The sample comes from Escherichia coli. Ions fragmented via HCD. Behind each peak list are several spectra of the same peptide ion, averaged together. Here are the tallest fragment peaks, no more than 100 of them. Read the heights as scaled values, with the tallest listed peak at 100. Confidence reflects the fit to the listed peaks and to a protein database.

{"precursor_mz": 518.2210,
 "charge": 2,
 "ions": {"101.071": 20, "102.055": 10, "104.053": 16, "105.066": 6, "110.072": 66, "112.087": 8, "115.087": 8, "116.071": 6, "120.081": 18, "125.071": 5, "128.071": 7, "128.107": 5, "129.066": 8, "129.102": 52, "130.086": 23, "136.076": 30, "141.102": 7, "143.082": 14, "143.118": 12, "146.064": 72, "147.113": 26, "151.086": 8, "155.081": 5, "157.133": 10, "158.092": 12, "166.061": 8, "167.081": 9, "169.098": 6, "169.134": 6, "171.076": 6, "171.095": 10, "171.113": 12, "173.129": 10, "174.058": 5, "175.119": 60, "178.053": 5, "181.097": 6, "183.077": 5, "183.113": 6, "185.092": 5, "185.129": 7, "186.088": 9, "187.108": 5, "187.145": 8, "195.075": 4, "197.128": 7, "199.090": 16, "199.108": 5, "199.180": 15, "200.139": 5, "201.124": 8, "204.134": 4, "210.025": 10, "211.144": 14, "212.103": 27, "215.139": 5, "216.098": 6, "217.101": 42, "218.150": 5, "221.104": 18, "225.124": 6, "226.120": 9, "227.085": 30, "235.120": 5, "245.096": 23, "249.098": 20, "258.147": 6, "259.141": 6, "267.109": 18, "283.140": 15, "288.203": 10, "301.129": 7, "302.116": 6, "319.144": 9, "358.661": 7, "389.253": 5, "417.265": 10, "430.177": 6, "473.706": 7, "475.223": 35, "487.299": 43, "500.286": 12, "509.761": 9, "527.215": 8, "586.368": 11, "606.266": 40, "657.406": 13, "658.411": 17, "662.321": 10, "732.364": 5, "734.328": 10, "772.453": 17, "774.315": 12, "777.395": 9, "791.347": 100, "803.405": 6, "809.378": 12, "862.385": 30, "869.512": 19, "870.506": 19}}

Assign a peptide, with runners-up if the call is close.
(+42.01)-MAGQMGNER
Probability: 0.99

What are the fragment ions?
175.119 y(1) +R; 475.223 y(4) +GNE; 606.266 y(5) +M; 734.328 y(6) +Q; 791.347 y(7) +G; 862.385 y(8) +A; 174.058 b(1) +(+42.01)-M; 245.096 b(2) +A; 302.116 b(3) +G; 430.177 b(4) +Q; 158.092 y(1)-NH3; 358.661 y(6)-H2O^2; 774.315 y(7)-NH3; 227.085 b(2)-H2O; 146.064 a(1); 217.101 a(2); 101.071 Q immonium; 102.055 E immonium; 104.053 M immonium; 112.087 R-NH3 immonium

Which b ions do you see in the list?
b1, b2, b3 and b4.

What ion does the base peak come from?
The ion y(7) accounts for m/z 791.347: the last 7 residues (GQMGNER), charge 1+.

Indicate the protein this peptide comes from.
Large ribosomal subunit protein uL3 (rplC, P60438), residues 161 to 169.

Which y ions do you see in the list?
y1, y4, y5, y6, y7 and y8.